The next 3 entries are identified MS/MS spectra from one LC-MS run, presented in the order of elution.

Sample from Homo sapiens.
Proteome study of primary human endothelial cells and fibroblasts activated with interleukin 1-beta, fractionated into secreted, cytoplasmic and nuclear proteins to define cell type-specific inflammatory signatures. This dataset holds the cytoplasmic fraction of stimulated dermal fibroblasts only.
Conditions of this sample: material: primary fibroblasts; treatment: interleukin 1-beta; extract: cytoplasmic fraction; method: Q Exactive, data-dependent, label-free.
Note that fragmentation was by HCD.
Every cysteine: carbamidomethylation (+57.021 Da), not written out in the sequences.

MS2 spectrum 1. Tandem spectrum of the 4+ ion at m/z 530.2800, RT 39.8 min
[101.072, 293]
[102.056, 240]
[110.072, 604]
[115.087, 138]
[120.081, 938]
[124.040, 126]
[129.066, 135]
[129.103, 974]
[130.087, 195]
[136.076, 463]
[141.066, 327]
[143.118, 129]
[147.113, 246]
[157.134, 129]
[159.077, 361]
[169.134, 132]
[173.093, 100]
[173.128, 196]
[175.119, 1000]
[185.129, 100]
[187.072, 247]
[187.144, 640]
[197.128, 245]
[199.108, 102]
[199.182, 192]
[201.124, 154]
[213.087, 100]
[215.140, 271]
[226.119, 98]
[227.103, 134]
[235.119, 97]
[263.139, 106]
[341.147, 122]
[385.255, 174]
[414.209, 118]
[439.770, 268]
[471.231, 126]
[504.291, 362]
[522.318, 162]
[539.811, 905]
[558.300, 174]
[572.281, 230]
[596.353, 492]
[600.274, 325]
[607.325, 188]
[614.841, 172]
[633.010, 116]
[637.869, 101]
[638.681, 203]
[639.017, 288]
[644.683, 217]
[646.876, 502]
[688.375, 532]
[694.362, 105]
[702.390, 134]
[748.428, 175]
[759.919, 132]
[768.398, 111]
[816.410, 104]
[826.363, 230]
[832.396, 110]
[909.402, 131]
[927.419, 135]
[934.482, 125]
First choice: GEQREPETLAEISRHPLR, probability 0.99
Precursor mass error: -3.2 ppm; Backbone bonds with an ion: 11 of 17; Source protein: FHF complex subunit HOOK interacting protein 2A (FHIP2A, Q5W0V3); Residues the ladder does not order: G1-E2, Q3-R4, P6-E7, I12-R14, P16-L17
Annotation:
175.119,y1
385.255,y3
522.318,y4
439.770,y7++
504.291,y8++
539.811,y9++
596.353,y10++
646.876,y11++
759.919,y13++
644.683,y16+++
187.072,b2
471.231,b4
600.274,b5
826.363,b7
927.419,b8
748.428,y6-NH3
637.869,y11-H2O++
702.390,y12-H2O++
909.402,b8-H2O
159.077,a2
572.281,a5
157.134,internal LA-CO
173.128,internal IS-CO
185.129,internal LA
187.144,internal TL-CO
197.128,internal TL-H2O
199.108,internal EP-CO
201.124,internal IS
215.140,internal TL
227.103,internal EP
235.119,internal HP
414.209,internal EQR
101.072,imm. Q
102.056,imm. E
110.072,imm. H

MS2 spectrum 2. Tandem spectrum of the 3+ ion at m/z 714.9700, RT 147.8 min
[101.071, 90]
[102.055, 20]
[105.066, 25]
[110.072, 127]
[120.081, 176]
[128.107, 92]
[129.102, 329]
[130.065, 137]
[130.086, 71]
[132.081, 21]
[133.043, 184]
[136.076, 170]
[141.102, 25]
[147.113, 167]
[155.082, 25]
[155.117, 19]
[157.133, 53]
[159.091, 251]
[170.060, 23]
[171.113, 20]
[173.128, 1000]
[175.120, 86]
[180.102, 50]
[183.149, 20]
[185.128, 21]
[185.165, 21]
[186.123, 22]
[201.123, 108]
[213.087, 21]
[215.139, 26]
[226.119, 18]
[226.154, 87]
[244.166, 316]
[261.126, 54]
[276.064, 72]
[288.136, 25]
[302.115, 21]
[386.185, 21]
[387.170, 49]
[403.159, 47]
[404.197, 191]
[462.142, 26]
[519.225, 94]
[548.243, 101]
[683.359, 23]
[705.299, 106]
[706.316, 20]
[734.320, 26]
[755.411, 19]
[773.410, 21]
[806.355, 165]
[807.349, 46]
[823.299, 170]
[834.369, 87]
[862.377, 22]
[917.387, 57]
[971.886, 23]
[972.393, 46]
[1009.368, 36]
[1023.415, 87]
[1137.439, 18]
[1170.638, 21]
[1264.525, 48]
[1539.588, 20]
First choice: SICDFREDWQTWDCPK, probability 0.99
Precursor mass error: -2.5 ppm; Backbone bonds with an ion: 9 of 15; Source protein: Prolyl endopeptidase FAP (FAP, Q12884); Residues the ladder does not order: S1-I2, C3-D4, F5-D8, W9-Q10
Annotation:
147.113,y1
244.166,y2
404.197,y3
519.225,y4
705.299,y5
806.355,y6
834.369,y12++
971.886,y14++
201.123,b2
1023.415,b8
129.102,y1-H2O
130.086,y1-NH3
226.154,y2-H2O
386.185,y3-H2O
387.170,y3-NH3
917.387,y7-NH3
173.128,a2
276.064,internal CD
288.136,internal TW
302.115,internal DW
403.159,internal TWD
462.142,internal WDC
548.243,internal DFRE
101.071,imm. Q
102.055,imm. E
120.081,imm. F
133.043,imm. C(cam)
159.091,imm. W
972.393,y14++ M+1

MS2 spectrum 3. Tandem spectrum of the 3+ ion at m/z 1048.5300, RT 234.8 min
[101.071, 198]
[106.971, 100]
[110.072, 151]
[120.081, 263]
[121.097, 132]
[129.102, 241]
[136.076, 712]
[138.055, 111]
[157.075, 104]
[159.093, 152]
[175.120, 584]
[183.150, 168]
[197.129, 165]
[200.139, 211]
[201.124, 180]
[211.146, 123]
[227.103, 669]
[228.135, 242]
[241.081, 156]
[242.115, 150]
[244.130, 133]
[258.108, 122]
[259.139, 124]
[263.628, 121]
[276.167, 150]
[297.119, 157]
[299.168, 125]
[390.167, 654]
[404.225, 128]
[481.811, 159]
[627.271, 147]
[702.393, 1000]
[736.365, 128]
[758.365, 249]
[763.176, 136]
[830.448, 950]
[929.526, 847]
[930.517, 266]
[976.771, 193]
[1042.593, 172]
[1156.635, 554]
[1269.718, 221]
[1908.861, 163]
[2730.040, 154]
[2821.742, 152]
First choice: SATQEQIAESYYPEYLINLVQGQLQTR via the M+1 peak, probability 0.90
Backbone bonds with an ion: 10 of 26; Source protein: Integrin alpha-5 (ITGA5, P08648); Residues the ladder does not order: S1-I7, A8-L16, G22-L24
Annotation:
175.120,y1
276.167,y2
404.225,y3
702.393,y6
830.448,y7
929.526,y8
1042.593,y9
1156.635,y10
1269.718,y11
758.365,b7
259.139,y2-NH3
242.115,b3-H2O
627.271,b6-H2O
200.139,internal IN-CO
227.103,internal PE
228.135,internal IN
258.108,internal QE
390.167,internal YPE
101.071,imm. Q
136.076,imm. Y